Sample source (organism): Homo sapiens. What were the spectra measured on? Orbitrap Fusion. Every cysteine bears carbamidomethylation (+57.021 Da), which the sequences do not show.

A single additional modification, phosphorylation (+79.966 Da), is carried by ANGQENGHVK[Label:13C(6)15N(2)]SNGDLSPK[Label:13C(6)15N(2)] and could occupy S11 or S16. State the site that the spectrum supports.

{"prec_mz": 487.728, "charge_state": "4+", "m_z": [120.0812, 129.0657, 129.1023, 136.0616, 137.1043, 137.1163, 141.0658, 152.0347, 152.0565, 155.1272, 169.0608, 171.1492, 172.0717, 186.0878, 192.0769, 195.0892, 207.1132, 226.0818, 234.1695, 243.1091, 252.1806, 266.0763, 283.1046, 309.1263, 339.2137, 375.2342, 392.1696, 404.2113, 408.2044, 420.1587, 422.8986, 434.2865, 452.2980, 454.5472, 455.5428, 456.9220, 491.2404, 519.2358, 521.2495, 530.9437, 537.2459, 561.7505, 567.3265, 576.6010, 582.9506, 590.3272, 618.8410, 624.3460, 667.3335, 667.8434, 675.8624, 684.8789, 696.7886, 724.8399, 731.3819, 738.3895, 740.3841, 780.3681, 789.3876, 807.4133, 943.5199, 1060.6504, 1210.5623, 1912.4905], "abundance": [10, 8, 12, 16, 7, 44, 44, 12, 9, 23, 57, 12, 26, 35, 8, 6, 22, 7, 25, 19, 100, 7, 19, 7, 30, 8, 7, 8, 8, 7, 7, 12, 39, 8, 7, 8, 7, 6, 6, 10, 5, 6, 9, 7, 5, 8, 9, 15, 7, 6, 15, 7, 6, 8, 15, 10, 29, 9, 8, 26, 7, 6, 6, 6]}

Compatible with y3 at 339.2137, y4 at 452.2980 and y6 at 624.3460: S11. Not compatible: S16. The modification is located at S11, i.e. ANGQENGHVK[Label:13C(6)15N(2)]S[Phospho]NGDLSPK[Label:13C(6)15N(2)].

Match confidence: 99%
Assignments: 137.1163 is y1-H2O, 155.1272 is y1, 169.0608 is b2-NH3, 172.0717 is int(NG), 186.0878 is b2, 195.0892 is int(GH), 226.0818 is b3-NH3, 234.1695 is y2-H2O, 243.1091 is b3, 252.1806 is y2, 309.1263 is int(NGH), 339.2137 is y3, 404.2113 is y8-H3PO4 2+, 408.2044 is int(NGHV), 434.2865 is y4-H2O, 452.2980 is y4, 521.2495 is y9 2+, 567.3265 is y5, 590.3272 is y11-H3PO4 2+, 618.8410 is y12-H3PO4 2+, 624.3460 is y6, 675.8624 is y13-H3PO4 2+, 724.8399 is y13 2+, 738.3895 is y7, 740.3841 is y14-H3PO4 2+, 780.3681 is y14-H2O 2+, 807.4133 is y8-H3PO4, 943.5199 is y9-H3PO4